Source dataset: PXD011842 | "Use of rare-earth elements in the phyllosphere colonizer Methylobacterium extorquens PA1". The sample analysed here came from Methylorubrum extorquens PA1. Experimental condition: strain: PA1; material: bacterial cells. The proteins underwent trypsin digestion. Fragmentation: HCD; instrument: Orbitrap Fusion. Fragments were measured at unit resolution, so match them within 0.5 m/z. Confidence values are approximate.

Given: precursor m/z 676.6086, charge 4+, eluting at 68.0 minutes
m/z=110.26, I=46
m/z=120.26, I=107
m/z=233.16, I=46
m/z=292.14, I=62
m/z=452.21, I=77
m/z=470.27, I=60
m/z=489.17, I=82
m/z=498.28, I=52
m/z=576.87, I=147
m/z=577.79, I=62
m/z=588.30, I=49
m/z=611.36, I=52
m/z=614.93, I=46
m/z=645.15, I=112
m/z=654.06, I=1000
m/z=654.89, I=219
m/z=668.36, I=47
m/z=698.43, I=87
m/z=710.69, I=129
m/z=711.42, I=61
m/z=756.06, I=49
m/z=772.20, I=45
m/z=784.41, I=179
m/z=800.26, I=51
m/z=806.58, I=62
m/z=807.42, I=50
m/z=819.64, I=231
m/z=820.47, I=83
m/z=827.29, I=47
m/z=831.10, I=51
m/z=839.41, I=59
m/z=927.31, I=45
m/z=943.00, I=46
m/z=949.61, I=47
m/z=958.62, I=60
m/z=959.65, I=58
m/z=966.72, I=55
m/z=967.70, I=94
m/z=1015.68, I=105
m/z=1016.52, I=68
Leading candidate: EKVLPLGDDVAFIPGHGPTGTLGQER [fairly high, 90%]
Elemental formula: C120H191N33O38
Calculated monoisotopic mass: 2702.4028 Da
Mass error: +0.9 ppm
Explained intensity: 57%
Bond coverage: 8 of 25
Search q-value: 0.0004
Measured neutral mass: 2702.405 Da
Residues whose order the peaks leave open: E1-L4, P5-D9, A11-F12, P14-H16, P18-L22, G23-R26
Peak annotations: 110.26 is Imm-H, 120.26 is Imm-F, 470.27 is b4, 489.17 is y4, 576.87 is y11++ or b17-H2O+++, 645.15 is y13-H2O++, 654.06 is y13++, 710.69 is y14++, 819.64 is y16++, 949.61 is b9-H2O, 958.62 is y9, 967.70 is b9, 1015.68 is y10, 1016.52 is y10 M+1